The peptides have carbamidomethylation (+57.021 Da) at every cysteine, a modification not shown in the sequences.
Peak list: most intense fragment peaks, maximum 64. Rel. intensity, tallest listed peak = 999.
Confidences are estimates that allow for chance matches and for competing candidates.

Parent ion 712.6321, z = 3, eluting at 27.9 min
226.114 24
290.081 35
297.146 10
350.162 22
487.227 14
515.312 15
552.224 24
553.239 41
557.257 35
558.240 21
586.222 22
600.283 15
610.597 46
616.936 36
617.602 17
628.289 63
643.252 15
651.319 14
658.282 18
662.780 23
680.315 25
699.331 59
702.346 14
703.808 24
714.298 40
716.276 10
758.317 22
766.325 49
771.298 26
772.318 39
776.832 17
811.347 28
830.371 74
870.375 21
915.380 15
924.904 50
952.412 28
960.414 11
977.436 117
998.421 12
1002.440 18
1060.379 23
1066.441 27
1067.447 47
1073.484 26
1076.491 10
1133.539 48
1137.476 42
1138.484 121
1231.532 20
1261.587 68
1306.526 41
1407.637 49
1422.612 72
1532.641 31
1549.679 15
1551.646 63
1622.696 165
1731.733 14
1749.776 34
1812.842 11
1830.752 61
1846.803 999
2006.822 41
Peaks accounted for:
557.257	y4
628.289	y5 +A
699.331	y6 +A
830.371	y7 +M
977.436	y8 +F
1076.491	y9 +V
1133.539	y10 +G
1261.587	y12 +GA
811.347	y15^2 +AEC
1749.776	y16 +Q
1846.803	y17 +P
2006.822	y18 +C
290.081	b2 +EC
586.222	b5 +PQA
1060.379	b10
1306.526	b12 +VF
960.414	y8-17
1532.641	y14-18
1731.733	y16-18
915.380	b17-18^2
Best candidate: ECPQAECGAGVFMAAMHNR
Est. probability: 99%
Close rivals: -
PTMs: only the fixed ones; Monoisotopic mass: 2134.8805 Da; Explained intensity: 55%; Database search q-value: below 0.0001; Protein match: Ubiquitin-like domain-containing protein (PDIGIT_LOCUS8171, A0A9W4UG45); Observed mass: 2134.874 Da; Order not shown by the fragments: E6-C7, G8-A9, M16-R19

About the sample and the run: Sample species: Periconia digitata. Conditions of this sample: strain: Y3 (CNCM I-4278); material: mycelium. Digested with trypsin. What were the spectra measured on? timsTOF Pro.